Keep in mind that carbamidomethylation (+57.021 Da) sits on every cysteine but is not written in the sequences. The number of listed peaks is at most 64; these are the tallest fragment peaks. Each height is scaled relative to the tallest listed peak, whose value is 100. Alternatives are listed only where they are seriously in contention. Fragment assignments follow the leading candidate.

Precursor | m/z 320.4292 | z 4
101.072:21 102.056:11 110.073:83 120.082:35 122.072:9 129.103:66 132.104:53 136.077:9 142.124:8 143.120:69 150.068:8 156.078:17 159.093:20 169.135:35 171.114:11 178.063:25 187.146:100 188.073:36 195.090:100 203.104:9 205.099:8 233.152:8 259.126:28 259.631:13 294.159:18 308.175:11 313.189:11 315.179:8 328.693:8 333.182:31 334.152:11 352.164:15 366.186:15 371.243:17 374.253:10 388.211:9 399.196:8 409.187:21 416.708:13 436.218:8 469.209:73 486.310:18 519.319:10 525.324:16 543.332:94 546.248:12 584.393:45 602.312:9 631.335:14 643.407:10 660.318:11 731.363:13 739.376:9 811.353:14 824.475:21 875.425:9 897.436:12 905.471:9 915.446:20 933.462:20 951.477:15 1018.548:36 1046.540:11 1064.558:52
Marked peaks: 132.104 -> y1, 233.152 -> y2, 519.319 -> y5, 328.693 -> y6(2+), 1064.558 -> y10, 1046.540 -> b10, 187.146 -> a2, 1018.548 -> a10, 294.159 -> internal GHV, 308.175 -> internal IGH, 352.164 -> internal HVD, 409.187 -> internal GHVD, 110.073 -> imm(H)
Rank 1: TIGHVDHGKTTL
Confidence: 0.85
Competing matches: n/a
Modifications: none
Molecular formula: C55H91N17O18
Precursor mass error: +11.6 ppm
Intensity explained: 28%
Backbone bonds with an ion: 5 of 11
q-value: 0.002
Neutral mass: 1277.688 Da
Residues whose order the peaks leave open: T1-I2, G3-D6, G8-T10

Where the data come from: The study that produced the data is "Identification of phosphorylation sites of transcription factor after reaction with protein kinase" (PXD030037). The sample was obtained from Malus domestica. The sample: extract: in-gel chymotrypsin digest. The peptides come from proteins digested with chymotrypsin. Tandem mass spectra were obtained on Q Exactive.